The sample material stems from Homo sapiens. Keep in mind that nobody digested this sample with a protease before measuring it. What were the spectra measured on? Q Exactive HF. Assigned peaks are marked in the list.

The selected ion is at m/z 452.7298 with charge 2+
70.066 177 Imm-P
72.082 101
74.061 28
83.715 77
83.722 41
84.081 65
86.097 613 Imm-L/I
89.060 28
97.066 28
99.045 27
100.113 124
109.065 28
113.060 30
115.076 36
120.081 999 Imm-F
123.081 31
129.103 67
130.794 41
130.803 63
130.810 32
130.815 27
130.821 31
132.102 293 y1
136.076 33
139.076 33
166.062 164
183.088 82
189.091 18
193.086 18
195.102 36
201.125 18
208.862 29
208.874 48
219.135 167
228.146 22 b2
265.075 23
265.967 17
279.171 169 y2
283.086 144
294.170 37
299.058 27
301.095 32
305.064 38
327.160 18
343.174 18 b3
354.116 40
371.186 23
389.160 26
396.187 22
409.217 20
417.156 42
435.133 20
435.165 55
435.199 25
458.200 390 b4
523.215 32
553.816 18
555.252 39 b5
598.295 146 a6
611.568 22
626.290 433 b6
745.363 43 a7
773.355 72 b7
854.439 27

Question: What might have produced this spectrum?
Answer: ARDDPAFL (prob. 0.99)

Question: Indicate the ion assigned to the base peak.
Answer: The ion Imm-F accounts for m/z 120.081: the immonium ion of phenylalanine.

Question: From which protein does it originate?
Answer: Protein unc-50 homolog (UNC50, Q53HI1), residues 78 to 85.

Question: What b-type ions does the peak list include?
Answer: b2, b3, b4, b5, b6 and b7.

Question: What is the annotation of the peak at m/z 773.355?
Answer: m/z 773.355 represents b7, namely the first 7 residues (ARDDPAF), charge 1+.